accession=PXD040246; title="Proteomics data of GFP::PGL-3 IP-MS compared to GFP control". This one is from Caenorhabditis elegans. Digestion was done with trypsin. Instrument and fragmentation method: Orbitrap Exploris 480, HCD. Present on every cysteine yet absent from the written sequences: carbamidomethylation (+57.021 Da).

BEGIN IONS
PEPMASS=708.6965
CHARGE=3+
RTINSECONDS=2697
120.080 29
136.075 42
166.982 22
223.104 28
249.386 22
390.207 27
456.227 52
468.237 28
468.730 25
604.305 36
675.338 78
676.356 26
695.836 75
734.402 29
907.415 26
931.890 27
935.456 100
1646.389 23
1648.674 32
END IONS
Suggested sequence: TKEVIYPPFNPYAVDTGGR [fairly confident, 90%]
PTMs: none
Calculated monoisotopic mass: 2123.0688 Da
Mass error: -0.5 ppm
From protein: Uncharacterized protein C05D11.1 (C05D11.1, P48053)
Organism: Caenorhabditis elegans
Measured neutral mass: 2123.068 Da
Stretches of unproven order: T1-Y6, P7-N10, P11-Y12, V14-D15, T16-R19
Annotation:
y9+: 935.46
y7+: 675.34
y13++: 695.84
Y immonium: 136.08
y6+: 604.31
F immonium: 120.08
b6+: 734.40
y9++: 468.24
y4+: 390.21